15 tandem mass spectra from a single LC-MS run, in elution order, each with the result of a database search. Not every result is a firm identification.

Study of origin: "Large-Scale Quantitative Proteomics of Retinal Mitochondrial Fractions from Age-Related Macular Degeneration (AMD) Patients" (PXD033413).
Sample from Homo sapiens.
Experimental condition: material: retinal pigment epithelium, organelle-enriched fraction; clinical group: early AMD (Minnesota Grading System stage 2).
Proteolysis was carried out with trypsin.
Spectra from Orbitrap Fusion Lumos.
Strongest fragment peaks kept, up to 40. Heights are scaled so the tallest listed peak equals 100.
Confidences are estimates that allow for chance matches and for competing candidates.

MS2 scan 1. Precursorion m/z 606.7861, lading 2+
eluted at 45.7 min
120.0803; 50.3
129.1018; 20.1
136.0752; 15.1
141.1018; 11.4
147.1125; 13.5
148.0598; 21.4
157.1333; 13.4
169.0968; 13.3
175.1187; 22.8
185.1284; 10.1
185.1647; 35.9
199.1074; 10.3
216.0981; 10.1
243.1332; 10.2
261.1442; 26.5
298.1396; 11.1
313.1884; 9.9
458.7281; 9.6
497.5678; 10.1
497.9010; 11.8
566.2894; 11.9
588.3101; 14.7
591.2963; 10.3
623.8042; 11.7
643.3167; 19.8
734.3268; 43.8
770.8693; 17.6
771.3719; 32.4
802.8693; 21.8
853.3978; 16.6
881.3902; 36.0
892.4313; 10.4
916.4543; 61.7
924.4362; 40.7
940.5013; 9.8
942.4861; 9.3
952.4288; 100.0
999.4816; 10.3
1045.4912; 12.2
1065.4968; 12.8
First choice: RVSSGSC(cam)FALE 0.90
Mods: carbamidomethylation on C7
Formula: C50H81N15O18S
Theoretical neutral mass: 1211.5605 Da
Species: Homo sapiens
Assigned peaks: 120.0803 is imm F, 148.0598 is y1, 243.1332 is y2-18, 261.1442 is y2, 734.3268 is b7, 853.3978 is a8, 881.3902 is b8, 924.4362 is a9, 952.4288 is b9

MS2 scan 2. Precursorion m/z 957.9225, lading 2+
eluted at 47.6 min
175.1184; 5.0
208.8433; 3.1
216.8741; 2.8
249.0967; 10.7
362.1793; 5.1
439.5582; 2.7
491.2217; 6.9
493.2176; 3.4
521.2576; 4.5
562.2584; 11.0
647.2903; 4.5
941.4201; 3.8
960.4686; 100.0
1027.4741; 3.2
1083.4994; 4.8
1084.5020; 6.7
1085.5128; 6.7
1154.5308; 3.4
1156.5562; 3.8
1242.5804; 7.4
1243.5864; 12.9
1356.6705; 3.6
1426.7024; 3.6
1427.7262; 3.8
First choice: unassigned

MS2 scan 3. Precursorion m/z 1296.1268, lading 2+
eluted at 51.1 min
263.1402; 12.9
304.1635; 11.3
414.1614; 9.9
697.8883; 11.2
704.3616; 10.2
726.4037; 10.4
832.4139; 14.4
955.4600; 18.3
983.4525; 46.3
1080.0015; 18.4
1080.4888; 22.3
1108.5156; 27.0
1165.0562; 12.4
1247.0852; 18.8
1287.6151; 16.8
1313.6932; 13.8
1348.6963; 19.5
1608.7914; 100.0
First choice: VYLGPGSDGHPYSTQSIQQGSAVSR 0.90
Mods: none
Formula: C111H171N33O39
Theoretical neutral mass: 2590.2412 Da
Species: Homo sapiens
Assigned peaks: 263.1402 is b2, 414.1614 is internal PGSDG, 704.3616 is y7, 832.4139 is y8, 955.4600 is a10, 983.4525 is b10, 1080.0015 is y21^2, 1080.4888 is b21^2, 1108.5156 is y22^2, 1165.0562 is y23^2, 1287.6151 is precursor-17^2, 1348.6963 is y13, 1608.7914 is y15

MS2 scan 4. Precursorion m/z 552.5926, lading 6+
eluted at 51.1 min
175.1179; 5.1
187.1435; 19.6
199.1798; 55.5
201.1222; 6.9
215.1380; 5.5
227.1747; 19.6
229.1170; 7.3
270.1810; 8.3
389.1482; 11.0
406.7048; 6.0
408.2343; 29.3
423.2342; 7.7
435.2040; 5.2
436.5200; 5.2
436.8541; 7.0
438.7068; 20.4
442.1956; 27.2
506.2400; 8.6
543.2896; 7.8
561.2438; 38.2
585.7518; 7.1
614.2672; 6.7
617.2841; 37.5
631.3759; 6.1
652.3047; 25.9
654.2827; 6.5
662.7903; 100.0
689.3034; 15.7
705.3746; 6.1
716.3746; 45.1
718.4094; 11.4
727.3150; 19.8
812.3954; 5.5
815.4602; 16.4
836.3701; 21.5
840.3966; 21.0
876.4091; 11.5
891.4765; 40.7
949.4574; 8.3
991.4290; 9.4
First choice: unassigned

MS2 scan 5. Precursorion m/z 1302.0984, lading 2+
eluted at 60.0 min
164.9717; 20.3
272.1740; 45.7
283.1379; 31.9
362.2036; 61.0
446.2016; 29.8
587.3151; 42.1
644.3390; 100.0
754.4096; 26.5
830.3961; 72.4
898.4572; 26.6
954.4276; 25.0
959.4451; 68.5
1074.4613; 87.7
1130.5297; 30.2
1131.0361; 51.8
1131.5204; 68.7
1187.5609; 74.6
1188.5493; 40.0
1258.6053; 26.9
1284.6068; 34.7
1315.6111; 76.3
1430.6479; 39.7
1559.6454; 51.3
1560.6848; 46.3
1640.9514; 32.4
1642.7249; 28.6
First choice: no peptide assigned
A peptide near this m/z would explain some peaks: ILGGPAYDQQEDGALDEGEGPQSQK (2+, m/z 1301.60): 362.2036 is y3, 587.3151 is y5, 644.3390 is y6, 830.3961 is y8, 959.4451 is y9, 1187.5609 is y11, 1315.6111 is y13, 1430.6479 is y14

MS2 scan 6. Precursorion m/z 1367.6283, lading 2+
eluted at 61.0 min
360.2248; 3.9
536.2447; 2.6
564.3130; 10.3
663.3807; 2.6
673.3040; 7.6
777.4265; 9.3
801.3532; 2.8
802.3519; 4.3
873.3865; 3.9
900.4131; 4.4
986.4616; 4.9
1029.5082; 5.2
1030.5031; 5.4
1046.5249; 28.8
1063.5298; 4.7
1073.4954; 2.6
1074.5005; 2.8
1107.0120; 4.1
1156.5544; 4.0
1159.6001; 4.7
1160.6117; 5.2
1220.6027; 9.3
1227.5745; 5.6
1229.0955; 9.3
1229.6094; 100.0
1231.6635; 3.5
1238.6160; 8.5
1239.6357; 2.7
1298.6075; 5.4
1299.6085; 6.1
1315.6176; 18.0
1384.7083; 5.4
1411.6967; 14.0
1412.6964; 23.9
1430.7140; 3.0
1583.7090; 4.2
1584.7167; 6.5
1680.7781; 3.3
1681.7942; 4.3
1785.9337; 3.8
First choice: no reliable match

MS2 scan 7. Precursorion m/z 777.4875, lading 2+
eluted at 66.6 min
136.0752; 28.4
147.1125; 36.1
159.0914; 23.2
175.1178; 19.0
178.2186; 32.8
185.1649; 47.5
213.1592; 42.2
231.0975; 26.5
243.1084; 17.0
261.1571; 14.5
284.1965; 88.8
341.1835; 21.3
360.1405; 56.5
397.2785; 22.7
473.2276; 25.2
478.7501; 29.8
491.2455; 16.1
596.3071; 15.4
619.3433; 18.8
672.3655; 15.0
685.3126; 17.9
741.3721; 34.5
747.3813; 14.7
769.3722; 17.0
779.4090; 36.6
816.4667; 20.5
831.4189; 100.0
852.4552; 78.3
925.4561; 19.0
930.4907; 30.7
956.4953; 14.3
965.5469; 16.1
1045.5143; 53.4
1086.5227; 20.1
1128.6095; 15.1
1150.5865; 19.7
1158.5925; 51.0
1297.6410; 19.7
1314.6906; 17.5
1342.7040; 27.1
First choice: no reliable match

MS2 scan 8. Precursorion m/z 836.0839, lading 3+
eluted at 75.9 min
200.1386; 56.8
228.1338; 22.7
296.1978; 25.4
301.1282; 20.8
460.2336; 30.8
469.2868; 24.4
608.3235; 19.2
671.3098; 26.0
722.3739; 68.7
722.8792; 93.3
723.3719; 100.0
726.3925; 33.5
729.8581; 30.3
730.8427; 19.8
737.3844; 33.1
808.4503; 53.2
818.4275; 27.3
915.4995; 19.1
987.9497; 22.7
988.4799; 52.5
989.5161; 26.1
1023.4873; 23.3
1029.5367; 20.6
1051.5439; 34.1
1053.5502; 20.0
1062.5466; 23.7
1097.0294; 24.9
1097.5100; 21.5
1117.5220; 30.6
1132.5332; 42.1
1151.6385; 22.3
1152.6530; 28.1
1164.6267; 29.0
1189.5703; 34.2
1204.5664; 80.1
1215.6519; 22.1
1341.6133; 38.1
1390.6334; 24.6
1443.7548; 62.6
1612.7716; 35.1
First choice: no reliable match

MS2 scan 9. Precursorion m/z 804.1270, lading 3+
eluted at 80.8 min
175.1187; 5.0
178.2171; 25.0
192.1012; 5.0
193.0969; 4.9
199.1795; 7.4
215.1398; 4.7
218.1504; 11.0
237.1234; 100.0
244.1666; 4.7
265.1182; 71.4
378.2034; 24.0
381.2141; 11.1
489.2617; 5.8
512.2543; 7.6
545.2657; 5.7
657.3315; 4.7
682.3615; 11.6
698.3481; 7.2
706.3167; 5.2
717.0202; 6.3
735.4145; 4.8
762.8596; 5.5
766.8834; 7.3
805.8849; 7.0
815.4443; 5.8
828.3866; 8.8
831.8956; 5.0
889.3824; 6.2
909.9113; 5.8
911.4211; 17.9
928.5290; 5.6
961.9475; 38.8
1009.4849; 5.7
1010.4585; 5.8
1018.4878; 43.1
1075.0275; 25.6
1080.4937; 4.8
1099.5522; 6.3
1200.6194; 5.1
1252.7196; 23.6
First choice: none found

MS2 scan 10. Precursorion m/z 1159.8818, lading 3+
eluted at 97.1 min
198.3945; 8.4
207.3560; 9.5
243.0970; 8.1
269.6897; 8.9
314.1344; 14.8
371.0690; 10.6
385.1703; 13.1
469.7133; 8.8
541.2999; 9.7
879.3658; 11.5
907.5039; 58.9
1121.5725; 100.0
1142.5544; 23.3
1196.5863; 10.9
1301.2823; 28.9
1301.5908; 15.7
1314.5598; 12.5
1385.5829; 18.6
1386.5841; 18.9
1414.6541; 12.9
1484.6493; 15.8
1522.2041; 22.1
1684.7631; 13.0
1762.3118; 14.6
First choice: no peptide assigned

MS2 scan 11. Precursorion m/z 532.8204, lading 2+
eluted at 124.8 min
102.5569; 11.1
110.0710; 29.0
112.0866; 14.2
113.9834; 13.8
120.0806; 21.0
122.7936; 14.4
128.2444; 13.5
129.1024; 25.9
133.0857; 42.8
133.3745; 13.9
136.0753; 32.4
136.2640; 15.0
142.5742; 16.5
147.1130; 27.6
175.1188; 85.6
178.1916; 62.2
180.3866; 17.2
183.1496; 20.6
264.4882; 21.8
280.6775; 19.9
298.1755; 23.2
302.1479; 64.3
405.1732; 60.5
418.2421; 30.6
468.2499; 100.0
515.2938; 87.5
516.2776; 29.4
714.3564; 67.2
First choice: not identified

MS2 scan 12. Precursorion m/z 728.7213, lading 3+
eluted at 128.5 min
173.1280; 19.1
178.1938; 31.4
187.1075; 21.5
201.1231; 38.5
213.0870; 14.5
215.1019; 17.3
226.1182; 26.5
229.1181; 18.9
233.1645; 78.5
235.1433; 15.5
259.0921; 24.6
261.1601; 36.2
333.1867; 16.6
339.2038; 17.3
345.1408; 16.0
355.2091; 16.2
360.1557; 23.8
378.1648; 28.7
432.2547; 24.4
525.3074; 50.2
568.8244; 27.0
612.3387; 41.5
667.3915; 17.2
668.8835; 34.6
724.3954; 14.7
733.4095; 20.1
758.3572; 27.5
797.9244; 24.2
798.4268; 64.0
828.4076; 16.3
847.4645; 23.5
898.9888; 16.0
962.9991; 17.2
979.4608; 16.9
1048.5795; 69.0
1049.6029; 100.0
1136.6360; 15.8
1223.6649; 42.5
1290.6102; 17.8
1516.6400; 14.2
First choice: unidentified

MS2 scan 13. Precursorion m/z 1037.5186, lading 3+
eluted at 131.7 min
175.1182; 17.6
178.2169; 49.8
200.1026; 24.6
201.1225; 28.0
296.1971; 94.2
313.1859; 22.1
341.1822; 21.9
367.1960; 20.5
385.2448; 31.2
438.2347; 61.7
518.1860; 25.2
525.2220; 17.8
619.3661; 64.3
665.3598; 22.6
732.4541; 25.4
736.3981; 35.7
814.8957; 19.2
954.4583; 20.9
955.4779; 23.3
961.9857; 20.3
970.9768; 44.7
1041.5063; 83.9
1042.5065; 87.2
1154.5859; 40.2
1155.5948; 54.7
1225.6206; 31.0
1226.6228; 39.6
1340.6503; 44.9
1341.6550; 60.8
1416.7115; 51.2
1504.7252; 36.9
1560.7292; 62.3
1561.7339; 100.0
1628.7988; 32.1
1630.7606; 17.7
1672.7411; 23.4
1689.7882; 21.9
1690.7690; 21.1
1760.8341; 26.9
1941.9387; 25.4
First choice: no confident match
A peptide near this m/z would explain some peaks: VTIAQGYDALSSMANIAGYK (2+, m/z 1037.02): 201.1225 is b2, 367.1960 is y3, 385.2448 is b4, 438.2347 is y4, 665.3598 is y6, 736.3981 is y7, 1041.5063 is y10, 1154.5859 is y11, 1225.6206 is y12, 1340.6503 is y13, 1560.7292 is y15

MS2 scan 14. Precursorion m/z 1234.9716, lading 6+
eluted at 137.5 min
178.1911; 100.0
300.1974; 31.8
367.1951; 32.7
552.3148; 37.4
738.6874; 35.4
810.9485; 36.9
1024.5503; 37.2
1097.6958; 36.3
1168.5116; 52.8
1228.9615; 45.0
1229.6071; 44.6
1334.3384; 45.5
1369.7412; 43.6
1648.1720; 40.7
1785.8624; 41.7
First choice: unassigned

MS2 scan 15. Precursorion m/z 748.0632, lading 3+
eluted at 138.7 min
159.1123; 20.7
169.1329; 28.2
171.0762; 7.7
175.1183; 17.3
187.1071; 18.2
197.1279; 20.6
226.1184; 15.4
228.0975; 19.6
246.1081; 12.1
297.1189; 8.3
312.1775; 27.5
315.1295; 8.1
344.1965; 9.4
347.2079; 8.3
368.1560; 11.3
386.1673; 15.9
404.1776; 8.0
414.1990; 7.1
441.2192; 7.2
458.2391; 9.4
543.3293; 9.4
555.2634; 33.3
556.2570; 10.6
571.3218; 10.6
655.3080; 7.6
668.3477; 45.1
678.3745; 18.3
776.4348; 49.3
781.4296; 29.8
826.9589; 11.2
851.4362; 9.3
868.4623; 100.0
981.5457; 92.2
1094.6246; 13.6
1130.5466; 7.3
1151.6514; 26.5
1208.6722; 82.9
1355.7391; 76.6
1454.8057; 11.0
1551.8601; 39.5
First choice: unidentified